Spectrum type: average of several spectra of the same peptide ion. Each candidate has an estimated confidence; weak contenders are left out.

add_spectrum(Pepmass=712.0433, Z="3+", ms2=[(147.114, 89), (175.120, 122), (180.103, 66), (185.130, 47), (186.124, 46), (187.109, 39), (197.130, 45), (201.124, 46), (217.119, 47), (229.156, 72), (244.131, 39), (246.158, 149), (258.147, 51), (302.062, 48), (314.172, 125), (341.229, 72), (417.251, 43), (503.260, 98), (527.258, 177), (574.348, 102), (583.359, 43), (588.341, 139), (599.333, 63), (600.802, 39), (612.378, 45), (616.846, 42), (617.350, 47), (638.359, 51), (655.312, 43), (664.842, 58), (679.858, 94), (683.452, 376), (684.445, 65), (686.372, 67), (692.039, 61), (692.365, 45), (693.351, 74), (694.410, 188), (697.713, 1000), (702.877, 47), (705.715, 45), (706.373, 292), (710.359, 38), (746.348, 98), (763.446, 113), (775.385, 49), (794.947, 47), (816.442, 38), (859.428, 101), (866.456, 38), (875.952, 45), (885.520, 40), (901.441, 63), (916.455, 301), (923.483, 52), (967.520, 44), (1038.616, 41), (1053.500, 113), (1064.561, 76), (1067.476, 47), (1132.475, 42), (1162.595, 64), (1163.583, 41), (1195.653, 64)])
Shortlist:
* ALRPLPDK[+43.0058]FHGLQDQEAR, probability 70%
* [+43.0058]-ALRPLPDKFHGLQDQEAR, probability 30%
Source protein: Lysine--tRNA ligase (lysS, P0A8N3) | Residues: 149-166 | Protein's organism: Escherichia coli
Fragment assignments under the best match: [(175.120, "y1"), (185.130, "b2"), (246.158, "y2"), (341.229, "b3"), (503.260, "y4"), (527.258, "y9++"), (600.802, "y10++"), (638.359, "b11++"), (686.372, "b12-NH3++"), (706.373, "p-NH3+++"), (746.348, "y6"), (763.446, "b7"), (816.442, "b14++"), (859.428, "y7"), (916.455, "y8"), (1053.500, "y9")]

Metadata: The material is from Escherichia coli. The fragmentation method was HCD.